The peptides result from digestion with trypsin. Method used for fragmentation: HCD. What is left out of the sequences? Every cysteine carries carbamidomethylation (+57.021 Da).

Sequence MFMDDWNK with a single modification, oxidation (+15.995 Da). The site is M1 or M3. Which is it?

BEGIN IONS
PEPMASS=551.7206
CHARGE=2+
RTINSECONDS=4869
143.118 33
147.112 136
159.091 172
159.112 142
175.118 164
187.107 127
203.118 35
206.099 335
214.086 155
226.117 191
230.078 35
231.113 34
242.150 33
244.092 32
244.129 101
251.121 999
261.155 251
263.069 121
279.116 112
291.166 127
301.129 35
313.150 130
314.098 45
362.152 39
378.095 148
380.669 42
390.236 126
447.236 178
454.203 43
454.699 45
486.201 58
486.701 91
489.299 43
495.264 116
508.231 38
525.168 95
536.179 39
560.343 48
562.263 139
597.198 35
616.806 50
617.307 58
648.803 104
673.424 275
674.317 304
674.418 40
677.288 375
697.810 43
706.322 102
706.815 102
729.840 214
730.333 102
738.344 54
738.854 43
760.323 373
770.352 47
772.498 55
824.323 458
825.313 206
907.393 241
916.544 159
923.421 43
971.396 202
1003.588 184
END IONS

The modification lies on M3, hence MFM(ox)DDWNK. Take b2+ at 279.116, y6+ at 824.323 and y7+ at 971.396: this evidence fits M3 and not M1.

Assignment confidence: 99%
Interpreted peaks:
147.112: y1+
159.091: immonium W
244.129: y2-NH3+
251.121: a2+
261.155: y2+
279.116: b2+
362.152: b3-CH4SO+
378.095: int. M(ox)DD
447.236: y3+
454.203: y7-CH4SO++
486.201: y7++
525.168: int. FM(ox)DD
562.263: y4+
677.288: y5+
760.323: y6-CH4SO+
824.323: y6+
907.393: y7-CH4SO+
971.396: y7+